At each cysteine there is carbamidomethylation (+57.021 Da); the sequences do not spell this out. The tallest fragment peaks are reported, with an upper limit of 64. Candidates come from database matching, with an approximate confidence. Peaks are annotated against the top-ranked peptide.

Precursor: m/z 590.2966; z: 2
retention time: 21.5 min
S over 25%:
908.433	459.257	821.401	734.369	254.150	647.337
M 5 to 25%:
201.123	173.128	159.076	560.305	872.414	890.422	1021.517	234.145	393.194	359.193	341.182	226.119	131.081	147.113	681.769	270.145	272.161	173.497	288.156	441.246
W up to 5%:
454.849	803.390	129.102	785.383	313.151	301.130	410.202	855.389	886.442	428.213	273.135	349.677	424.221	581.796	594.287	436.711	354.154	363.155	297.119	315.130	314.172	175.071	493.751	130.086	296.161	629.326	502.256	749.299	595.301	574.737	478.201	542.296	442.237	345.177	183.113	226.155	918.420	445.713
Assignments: 147.113: y1 +K, 234.145: y2 +S, 459.257: y4 +PQ, 560.305: y5 +T, 647.337: y6 +S, 734.369: y7 +S, 821.401: y8 +S, 908.433: y9 +S, 1021.517: y10 +L, 159.076: b2 +AS, 272.161: b3 +L, 359.193: b4 +S, 129.102: y1-H2O, 130.086: y1-NH3, 345.177: y3-NH3, 441.246: y4-H2O, 542.296: y5-H2O, 629.326: y6-H2O, 803.390: y8-H2O, 890.422: y9-H2O, 445.713: y9-H2O²⁺, 502.256: y10-H2O²⁺, 254.150: b3-H2O, 341.182: b4-H2O, 428.213: b5-H2O, 131.081: a2, 173.128: internal-SL-CO, 175.071: internal-SS, 183.113: internal-SL-H2O, 201.123: internal-SL, 226.119: internal-PQ, 270.145: internal-SLS-H2O, 288.156: internal-SLS, 313.151: internal-PQS
Peptide: ASLSSSSTPQSK (very high, 99%)
PTMs: none | Elemental formula: C47H82N14O21 | Precursor mass error: +0.6 ppm | Backbone bonds with an ion: 9 of 11 | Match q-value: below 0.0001 | Protein: Disabled homolog 2 (Dab2, P98078) | Organism: Mus musculus | Order not fixed by the main ion series: A1-S2, P9-Q10

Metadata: Origin (species): Mus musculus. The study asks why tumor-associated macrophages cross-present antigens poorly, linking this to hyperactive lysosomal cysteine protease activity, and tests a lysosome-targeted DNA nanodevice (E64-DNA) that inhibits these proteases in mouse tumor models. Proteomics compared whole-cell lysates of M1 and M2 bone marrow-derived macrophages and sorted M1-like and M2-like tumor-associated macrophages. The proteins were cleaved with trypsin. Setup: Orbitrap Fusion Lumos, HCD.